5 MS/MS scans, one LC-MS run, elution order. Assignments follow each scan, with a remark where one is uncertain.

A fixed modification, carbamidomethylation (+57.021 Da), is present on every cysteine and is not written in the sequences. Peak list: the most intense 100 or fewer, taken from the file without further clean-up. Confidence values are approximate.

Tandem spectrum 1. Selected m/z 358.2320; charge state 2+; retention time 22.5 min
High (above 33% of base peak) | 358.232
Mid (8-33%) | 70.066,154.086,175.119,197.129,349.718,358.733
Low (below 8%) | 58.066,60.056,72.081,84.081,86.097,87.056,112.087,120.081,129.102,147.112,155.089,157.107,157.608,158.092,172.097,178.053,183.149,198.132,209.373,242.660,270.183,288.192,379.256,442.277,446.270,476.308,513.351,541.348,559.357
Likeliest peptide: unidentified
Neutral mass: 714.449 Da

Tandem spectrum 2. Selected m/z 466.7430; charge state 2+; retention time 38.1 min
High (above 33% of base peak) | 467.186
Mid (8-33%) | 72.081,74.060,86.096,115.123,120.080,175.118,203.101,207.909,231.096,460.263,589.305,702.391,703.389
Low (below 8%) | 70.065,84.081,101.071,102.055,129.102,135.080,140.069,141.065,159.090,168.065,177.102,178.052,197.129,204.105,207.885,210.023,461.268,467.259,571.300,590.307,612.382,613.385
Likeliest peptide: TELEWVR (moderate)
Neutral mass: 931.471 Da
Fragment annotation: 175.118 -> y1 +R; 460.263 -> y3 +WV; 589.305 -> y4 +E; 702.391 -> y5 +L; 231.096 -> b2 +TE; 571.300 -> y4-H2O; 74.060 -> a1; 203.101 -> a2; 72.081 -> immonium V; 86.096 -> immonium L/I; 102.055 -> immonium E; 159.090 -> immonium W; 204.105 -> a2+i; 461.268 -> y3+i; 590.307 -> y4+i; 703.389 -> y5+i

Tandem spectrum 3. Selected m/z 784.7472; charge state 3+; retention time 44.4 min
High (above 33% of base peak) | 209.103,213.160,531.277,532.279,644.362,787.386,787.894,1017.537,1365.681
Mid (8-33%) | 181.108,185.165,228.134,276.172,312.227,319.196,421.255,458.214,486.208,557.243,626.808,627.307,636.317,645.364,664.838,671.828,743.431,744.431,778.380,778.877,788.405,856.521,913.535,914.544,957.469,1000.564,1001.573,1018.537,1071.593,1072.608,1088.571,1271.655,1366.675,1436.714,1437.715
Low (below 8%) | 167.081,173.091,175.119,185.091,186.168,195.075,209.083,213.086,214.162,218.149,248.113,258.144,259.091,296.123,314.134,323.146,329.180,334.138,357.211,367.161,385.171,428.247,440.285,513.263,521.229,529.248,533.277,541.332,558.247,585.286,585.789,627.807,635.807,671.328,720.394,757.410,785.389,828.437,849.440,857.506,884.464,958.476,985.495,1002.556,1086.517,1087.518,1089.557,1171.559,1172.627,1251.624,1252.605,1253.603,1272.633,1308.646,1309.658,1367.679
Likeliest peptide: unknown
Neutral mass: 2351.220 Da

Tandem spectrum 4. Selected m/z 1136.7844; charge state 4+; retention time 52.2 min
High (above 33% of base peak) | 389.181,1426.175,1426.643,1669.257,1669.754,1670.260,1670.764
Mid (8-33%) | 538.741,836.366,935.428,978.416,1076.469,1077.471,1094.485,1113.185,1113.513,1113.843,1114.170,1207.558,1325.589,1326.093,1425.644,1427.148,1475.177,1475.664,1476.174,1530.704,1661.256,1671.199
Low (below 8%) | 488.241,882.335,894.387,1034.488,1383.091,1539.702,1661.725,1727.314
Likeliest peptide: unidentified
Neutral mass: 4543.108 Da

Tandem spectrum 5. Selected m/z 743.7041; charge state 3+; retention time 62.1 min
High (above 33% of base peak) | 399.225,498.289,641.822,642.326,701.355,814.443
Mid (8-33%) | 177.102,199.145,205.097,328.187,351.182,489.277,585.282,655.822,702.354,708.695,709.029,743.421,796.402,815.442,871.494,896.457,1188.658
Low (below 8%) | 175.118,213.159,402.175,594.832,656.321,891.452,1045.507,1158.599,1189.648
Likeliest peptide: unassigned
Neutral mass: 2228.090 Da

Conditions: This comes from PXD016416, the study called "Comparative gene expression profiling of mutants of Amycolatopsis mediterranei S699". The sample comes from Amycolatopsis mediterranei S699. Sample details: material: cells. The peptides result from digestion with trypsin. Mass spectrometer: Q Exactive.